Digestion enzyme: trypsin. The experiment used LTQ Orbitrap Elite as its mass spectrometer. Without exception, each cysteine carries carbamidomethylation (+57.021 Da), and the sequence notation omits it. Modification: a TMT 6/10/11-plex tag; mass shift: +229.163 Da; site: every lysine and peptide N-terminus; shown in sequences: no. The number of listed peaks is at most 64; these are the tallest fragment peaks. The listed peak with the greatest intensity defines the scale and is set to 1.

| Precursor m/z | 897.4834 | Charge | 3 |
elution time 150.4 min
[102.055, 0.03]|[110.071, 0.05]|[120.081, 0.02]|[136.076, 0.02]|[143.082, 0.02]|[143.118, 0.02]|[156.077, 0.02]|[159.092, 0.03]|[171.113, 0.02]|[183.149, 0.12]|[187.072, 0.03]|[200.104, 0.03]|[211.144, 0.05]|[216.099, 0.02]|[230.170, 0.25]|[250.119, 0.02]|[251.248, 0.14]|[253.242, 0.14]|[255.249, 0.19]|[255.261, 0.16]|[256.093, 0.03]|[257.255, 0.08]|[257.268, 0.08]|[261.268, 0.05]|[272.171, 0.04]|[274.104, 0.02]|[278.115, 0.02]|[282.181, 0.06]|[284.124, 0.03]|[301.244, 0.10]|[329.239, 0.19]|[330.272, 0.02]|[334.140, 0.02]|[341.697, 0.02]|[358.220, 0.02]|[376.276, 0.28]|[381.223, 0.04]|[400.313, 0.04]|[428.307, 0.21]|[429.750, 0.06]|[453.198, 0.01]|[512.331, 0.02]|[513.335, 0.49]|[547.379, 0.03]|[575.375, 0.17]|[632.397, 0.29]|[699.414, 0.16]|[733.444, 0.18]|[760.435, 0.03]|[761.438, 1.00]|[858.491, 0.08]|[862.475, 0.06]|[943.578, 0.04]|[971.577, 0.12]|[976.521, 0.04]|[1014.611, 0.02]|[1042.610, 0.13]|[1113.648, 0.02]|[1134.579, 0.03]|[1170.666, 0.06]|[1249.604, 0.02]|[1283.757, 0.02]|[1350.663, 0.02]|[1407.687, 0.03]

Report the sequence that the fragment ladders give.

The uncharged mass of the precursor at m/z 897.4834 (3+) is 2689.428 Da.

In the y series, reading runs from the C-terminus and begins at water plus a proton (19.018):
y1 376.276: +357.258 = K(+229.16)
y2 513.335: +137.059 = H
y3 699.414: +186.079 = W
y4 862.475: +163.061 = Y
y5 976.521: +114.046 = N
y7 1134.579: +158.058 = a gap, perhaps A + S, or G + T
y9 1350.663: +216.084 = a gap, perhaps D + T, or E + S
y10 1407.687: +57.024 = G
From the end of the y ladder to the whole peptide (MH+): 1282.75 = residues not identified by this step

b series (read from the N-terminus; start 1.007, a proton):
b1 329.239: +328.232 = V with the terminal +229.16
b2 428.307: +99.068 = V
b3 575.375: +147.068 = F
b4 632.397: +57.022 = G
b5 761.438: +129.041 = E
b6 858.491: +97.053 = P
b7 971.577: +113.086 = L/I
b8 1042.610: +71.033 = A
b9 1113.648: +71.038 = A
b10 1170.666: +57.018 = G
b11 1283.757: +113.091 = L/I

That gives VVFGEPLAAGLG[216.084 Da][158.058 Da]NYWHK; these steps do not settle the rest. I and L are not distinguished.

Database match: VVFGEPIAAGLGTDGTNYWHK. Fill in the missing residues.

The gap of 216.084 is TD, calculated 216.075.
The gap of 158.058 is GT, calculated 158.069.
The peptide's calculated mass is 2689.427 Da.

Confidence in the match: confident, 99%
Fragment assignments:
ion	m/z
y1	376.276
y2	513.335
y3	699.414
y4	862.475
y5	976.521
y7	1134.579
y9	1350.663
y10	1407.687
b1	329.239
b2	428.307
b3	575.375
b4	632.397
b5	761.438
b6	858.491
b7	971.577
b8	1042.610
b9	1113.648
b10	1170.666
b11	1283.757
y3-NH3²⁺	341.697
a1	301.244
a2	400.313
a3	547.379
a5	733.444
a7	943.578
int AA	143.082
int GL-CO	143.118
int GL	171.113
int PI-CO	183.149
int GE	187.072
int AAG	200.104
int PI	211.144
int TN	216.099
int NY-CO	250.119
int GTD-H2O	256.093
int GTD	274.104
int NY	278.115
int PIA	282.181
int GEP	284.124
int FGE	334.140
immonium E	102.055
immonium H	110.071
immonium F	120.081
immonium Y	136.076
immonium W	159.092
cleaved tag	230.170